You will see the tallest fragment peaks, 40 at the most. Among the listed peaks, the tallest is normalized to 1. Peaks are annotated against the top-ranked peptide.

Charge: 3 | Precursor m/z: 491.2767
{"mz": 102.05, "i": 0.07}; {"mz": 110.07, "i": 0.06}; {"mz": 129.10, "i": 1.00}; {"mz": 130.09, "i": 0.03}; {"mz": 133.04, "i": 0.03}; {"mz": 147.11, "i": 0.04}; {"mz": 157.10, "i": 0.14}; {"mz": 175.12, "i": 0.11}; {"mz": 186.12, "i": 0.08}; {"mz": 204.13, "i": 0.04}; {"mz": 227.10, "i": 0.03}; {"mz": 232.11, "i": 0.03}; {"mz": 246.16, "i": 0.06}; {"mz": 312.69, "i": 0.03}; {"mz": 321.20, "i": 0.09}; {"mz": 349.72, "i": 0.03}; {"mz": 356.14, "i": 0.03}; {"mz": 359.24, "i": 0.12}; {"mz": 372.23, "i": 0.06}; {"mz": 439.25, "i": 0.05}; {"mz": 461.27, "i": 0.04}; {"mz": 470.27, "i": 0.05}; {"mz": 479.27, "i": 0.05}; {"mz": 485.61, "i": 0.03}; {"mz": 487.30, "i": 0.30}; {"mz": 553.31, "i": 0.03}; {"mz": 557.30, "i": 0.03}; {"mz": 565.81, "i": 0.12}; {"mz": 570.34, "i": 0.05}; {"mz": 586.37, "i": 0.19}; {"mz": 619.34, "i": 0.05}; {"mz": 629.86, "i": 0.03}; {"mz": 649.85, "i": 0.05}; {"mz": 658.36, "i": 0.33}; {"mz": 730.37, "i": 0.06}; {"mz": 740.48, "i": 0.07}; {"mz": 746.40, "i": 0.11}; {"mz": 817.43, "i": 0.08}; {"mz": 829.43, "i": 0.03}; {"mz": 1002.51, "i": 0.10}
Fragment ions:
m/z 175.12: y1
m/z 246.16: y2
m/z 359.24: y3
m/z 487.30: y4
m/z 586.37: y5
m/z 746.40: y6
m/z 817.43: y7
m/z 1002.51: y9
m/z 565.81: y10 2+
m/z 629.86: y11 2+
m/z 658.36: y12 2+
m/z 439.25: y12 3+
m/z 157.10: b2
m/z 557.30: b11 2+
m/z 470.27: y4-NH3
m/z 649.85: y12-NH3 2+
m/z 129.10: a2
m/z 186.12: a3
m/z 133.04: imm C(cam)
Top candidate: GVGKKGQAC(+57.02)VQLAR - secure, 99%
Theoretical neutral mass: 1470.8089 Da; Mass error: -0.4 ppm; Bond coverage: 11 of 13; Protein match: 28S rRNA (uridine-N(3))-methyltransferase (Spout1, Q3UHX9)

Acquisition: Species of origin: Mus musculus. Sample conditions: strain: E14TG2a embryonic stem cells; material: nuclear extract; genotype: 3xHA-E2F6 expressing; treatment: anti-HA immunoprecipitation. Tandem mass spectra were obtained on Q Exactive Plus.